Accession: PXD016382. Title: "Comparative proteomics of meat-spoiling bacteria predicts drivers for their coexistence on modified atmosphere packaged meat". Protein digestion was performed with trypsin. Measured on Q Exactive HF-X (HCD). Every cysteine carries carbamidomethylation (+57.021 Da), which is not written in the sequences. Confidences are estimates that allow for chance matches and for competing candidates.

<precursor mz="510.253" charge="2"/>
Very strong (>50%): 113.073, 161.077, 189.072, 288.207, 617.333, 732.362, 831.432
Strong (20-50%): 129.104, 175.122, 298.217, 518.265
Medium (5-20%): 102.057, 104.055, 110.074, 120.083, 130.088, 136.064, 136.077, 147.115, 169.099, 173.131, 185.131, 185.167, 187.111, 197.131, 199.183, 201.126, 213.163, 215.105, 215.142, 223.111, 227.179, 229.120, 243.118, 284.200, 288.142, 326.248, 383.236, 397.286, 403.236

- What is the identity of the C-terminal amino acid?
  Arginine [R].

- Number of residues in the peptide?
  Its length is 9 residues.

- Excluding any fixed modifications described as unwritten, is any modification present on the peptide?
  None to report.

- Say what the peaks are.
  104.055 = imm(M), 161.077 = a2, 175.122 = y1, 187.111 = internal VD-CO, 189.072 = b2, 201.126 = internal DL-CO, 215.105 = internal VD, 229.120 = internal DL, 288.142 = b3, 288.207 = y2, 403.236 = y3, 518.265 = y4, 617.333 = y5, 732.362 = y6, 831.432 = y7

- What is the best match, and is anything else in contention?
  GMVDVDDLR, probability 99%